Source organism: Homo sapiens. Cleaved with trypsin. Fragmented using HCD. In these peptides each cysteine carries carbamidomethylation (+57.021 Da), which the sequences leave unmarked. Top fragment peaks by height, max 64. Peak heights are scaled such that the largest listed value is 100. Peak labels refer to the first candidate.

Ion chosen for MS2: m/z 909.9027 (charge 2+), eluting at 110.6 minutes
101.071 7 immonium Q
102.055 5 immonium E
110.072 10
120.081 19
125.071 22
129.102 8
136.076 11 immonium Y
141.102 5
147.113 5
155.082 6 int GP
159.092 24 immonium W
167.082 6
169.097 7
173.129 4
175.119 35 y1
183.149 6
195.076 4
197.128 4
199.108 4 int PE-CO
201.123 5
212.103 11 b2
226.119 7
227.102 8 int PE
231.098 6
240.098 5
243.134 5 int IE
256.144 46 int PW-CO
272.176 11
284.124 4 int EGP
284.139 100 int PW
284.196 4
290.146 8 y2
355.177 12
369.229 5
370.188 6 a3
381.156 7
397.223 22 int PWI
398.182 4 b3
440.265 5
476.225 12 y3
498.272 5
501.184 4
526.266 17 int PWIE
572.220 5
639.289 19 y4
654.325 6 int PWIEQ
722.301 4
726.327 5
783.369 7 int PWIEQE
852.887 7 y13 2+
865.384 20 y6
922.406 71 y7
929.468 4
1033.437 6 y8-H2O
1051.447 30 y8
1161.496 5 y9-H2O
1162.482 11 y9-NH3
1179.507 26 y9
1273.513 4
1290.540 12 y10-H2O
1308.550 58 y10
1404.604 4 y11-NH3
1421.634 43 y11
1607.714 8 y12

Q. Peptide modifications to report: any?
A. Yes, the peptide carries carbamylation on the N-terminus.

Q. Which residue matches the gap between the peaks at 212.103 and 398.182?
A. The gap is 186.079, which matches tryptophan (W), residue mass 186.079.

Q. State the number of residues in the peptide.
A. It has 14 residues.

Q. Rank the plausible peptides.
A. (carb)-APWIEQEGPEYWDR
Reliability: strong, 90%